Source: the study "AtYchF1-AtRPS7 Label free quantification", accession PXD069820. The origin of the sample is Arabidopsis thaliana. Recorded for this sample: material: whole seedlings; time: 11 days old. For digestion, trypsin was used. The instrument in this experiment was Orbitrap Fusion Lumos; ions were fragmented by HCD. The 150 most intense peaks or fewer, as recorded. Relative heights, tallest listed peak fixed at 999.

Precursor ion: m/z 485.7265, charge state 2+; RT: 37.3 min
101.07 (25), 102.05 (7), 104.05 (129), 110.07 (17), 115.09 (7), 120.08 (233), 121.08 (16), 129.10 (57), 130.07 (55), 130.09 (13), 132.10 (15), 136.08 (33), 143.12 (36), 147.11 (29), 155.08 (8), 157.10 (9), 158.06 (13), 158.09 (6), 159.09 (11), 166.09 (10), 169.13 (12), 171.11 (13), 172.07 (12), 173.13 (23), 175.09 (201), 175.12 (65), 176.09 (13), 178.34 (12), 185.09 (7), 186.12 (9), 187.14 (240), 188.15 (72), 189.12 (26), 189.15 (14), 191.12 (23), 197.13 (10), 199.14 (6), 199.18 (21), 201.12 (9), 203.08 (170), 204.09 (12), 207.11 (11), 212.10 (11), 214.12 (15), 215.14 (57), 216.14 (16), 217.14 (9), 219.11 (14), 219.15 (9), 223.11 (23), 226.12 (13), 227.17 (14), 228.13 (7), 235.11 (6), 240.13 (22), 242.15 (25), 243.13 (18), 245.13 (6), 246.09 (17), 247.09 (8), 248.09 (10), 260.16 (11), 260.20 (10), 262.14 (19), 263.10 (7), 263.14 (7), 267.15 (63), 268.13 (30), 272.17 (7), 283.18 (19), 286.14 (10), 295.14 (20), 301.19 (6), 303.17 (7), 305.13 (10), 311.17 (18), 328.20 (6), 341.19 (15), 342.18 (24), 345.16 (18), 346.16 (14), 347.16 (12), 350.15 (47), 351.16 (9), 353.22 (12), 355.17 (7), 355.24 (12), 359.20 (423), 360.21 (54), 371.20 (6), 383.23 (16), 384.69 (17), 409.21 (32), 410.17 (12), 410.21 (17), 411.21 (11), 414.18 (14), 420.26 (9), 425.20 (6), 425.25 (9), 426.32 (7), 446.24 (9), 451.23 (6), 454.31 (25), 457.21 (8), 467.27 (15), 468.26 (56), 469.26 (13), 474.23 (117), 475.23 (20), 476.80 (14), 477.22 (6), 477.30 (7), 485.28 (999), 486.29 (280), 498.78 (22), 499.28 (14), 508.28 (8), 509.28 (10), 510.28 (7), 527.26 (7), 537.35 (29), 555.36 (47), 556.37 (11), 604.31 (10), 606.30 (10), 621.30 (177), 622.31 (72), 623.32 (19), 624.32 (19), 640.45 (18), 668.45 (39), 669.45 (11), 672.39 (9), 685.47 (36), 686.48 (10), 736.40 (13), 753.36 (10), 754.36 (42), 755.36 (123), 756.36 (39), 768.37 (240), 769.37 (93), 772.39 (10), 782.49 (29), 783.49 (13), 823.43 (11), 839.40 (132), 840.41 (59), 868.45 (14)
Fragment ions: 175.12: y1 | 359.20: y3 | 474.23: y4 | 621.30: y5 | 768.37: y6 | 384.69: y6++ | 839.40: y7 | 203.08: b2 | 350.15: b3 | 158.09: y1-NH3 | 341.19: y3-H2O | 342.18: y3-NH3 | 175.09: a2 | 477.22: precursor-NH3++ | 157.10: int(PS-CO) | 185.09: int(PS) | 191.12: int(AF-CO) | 219.11: int(AF) | 235.11: int(FD-CO) | 263.10: int(FD) | 267.15: int(FF-CO) | 295.14: int(FF) | 410.17: int(FFD) | 104.05: Imm-M | 120.08: Imm-F | 121.08: Imm-F iso1 | 176.09: a2 iso1 | 204.09: b2 iso1 | 351.16: b3 iso1 | 360.21: y3 iso1 | 475.23: y4 iso1 | 622.31: y5 iso1 | 769.37: y6 iso1 | 840.41: y7 iso1
Proposed sequence: MAFFDPSR
Est. probability: 99%
Next best: -
Modifications: none
Elemental formula: C44H63N11O12S
Precursor error: +0.6 ppm
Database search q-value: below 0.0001
Residues whose order the peaks leave open: P6-S7
Further peaks fit a co-eluting peptide: RVVVTLNGI/2 at m/z 485.81, with 132.10: y1 | 189.12: y2 | 303.17: y3 | 454.31: b4 | 555.36: b5 | 668.45: b6 | 782.49: b7